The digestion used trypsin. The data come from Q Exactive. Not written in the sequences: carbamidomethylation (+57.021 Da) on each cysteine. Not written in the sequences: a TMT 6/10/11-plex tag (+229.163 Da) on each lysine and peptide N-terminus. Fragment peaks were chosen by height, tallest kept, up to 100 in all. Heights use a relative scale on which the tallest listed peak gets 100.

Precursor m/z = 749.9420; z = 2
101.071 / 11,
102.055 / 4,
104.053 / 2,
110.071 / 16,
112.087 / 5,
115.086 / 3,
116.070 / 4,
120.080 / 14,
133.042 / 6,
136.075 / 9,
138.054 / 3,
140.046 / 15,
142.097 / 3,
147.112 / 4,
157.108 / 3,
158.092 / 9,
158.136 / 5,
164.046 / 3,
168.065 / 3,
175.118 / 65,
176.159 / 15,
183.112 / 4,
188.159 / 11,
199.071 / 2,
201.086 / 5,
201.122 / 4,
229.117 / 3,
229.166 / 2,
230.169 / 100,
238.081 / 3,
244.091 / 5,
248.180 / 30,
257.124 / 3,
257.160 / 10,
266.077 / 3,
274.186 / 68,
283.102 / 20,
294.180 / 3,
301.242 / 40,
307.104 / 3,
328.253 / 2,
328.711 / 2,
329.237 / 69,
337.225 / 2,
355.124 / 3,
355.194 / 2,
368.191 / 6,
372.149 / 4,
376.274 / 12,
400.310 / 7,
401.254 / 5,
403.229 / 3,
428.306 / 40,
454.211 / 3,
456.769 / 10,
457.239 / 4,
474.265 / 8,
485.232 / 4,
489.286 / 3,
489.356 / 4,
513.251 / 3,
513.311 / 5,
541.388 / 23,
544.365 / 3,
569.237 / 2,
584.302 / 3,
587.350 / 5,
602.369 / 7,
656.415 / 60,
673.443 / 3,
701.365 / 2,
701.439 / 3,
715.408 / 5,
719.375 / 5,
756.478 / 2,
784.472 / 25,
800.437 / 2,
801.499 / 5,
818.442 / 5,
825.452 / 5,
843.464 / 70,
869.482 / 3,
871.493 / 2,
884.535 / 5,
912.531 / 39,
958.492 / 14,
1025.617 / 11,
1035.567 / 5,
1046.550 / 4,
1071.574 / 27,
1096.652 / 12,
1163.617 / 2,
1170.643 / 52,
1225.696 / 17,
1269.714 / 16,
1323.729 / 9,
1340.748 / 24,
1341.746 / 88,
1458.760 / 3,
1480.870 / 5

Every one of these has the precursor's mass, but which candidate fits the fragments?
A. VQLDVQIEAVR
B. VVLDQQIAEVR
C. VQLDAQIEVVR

Choice B, VVLDQQIAEVR.

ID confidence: 0.99
Peak annotations: 101.071 is imm. Q, 102.055 is imm. E, 112.087 is imm. R-NH3, 157.108 is y1-H2O, 158.092 is y1-NH3, 175.118 is y1, 201.086 is int(AE), 201.122 is int(LD-CO), 229.117 is int(LD), 230.169 is cleaved tag, 244.091 is int(DQ), 257.124 is int(QQ), 257.160 is y2-NH3, 274.186 is y2, 294.180 is y5^2+, 301.242 is a1, 329.237 is b1, 372.149 is int(DQQ), 400.310 is a2, 403.229 is y3, 428.306 is b2, 457.239 is y4-NH3, 474.265 is y4, 485.232 is int(LDQQ), 541.388 is b3, 587.350 is y5, 656.415 is b4, 715.408 is y6, 756.478 is a5, 784.472 is b5, 825.452 is y7-H2O, 843.464 is y7, 884.535 is a6, 912.531 is b6, 958.492 is y8, 1025.617 is b7, 1071.574 is y9, 1096.652 is b8, 1170.643 is y10, 1225.696 is b9